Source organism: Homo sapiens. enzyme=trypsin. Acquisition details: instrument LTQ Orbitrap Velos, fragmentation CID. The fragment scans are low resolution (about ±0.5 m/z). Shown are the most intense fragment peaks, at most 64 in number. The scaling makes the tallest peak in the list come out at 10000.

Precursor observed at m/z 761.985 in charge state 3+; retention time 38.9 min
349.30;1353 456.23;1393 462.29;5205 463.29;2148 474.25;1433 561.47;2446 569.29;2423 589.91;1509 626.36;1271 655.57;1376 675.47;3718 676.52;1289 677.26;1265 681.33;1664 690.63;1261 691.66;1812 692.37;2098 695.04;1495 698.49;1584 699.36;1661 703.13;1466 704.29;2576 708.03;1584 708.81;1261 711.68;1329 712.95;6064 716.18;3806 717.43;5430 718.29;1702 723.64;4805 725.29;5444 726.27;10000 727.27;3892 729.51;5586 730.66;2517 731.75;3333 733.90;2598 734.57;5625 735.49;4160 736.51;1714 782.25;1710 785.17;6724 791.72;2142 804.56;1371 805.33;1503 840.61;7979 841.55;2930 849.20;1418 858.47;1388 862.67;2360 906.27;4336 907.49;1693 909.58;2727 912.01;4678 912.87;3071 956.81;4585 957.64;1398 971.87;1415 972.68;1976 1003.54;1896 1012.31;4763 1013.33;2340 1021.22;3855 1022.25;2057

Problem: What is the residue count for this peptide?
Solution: It contains 18 residues.

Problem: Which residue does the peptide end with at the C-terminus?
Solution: The residue is arginine (R).

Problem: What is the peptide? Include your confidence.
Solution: NEETIEPDKT[+79.9663]Y[+79.9663]ENVLSSR
Certainty: 0.99

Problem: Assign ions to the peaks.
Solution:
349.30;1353[y3] 456.23;1393[b4-H2O] 462.29;5205[y4] 463.29;2148[y4 13C] 474.25;1433[b4] 561.47;2446[y5] 569.29;2423[b5-H2O] 589.91;1509[unknown] 626.36;1271[unknown] 655.57;1376[unknown] 675.47;3718[y6] 676.52;1289[y6 13C] 677.26;1265[unknown] 681.33;1664[unknown] 690.63;1261[unknown] 691.66;1812[unknown] 692.37;2098[unknown] 695.04;1495[unknown] 698.49;1584[unknown] 699.36;1661[b6-NH3] 703.13;1466[unknown] 704.29;2576[unknown] 708.03;1584[unknown] 708.81;1261[unknown] 711.68;1329[unknown] 712.95;6064[unknown] 716.18;3806[b6] 717.43;5430[unknown] 718.29;1702[unknown] 723.64;4805[unknown] 725.29;5444[unknown] 726.27;10000[unknown] 727.27;3892[unknown] 729.51;5586[p-H3PO4³⁺] 730.66;2517[unknown] 731.75;3333[unknown] 733.90;2598[unknown] 734.57;5625[unknown] 735.49;4160[unknown] 736.51;1714[unknown] 782.25;1710[unknown] 785.17;6724[y12²⁺] 791.72;2142[unknown] 804.56;1371[y7] 805.33;1503[b12²⁺] 840.61;7979[unknown] 841.55;2930[unknown] 849.20;1418[unknown] 858.47;1388[unknown] 862.67;2360[unknown] 906.27;4336[y14²⁺] 907.49;1693[unknown] 909.58;2727[unknown] 912.01;4678[b14²⁺] 912.87;3071[unknown] 956.81;4585[y15²⁺] 957.64;1398[unknown] 971.87;1415[unknown] 972.68;1976[unknown] 1003.54;1896[unknown] 1012.31;4763[b16²⁺] 1013.33;2340[unknown] 1021.22;3855[y16²⁺] 1022.25;2057[unknown]

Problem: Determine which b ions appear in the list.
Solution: b4, b6, b12, b14 and b16.

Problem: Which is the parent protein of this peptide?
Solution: Coiled-coil domain-containing protein 14 (CCDC14, Q49A88), residues 714 to 731.

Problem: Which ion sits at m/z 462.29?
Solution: m/z 462.29 is due to y4, that is, the last 4 residues (LSSR), charge 1+.

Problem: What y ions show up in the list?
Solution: y3, y4, y5, y6, y7, y12, y14, y15 and y16.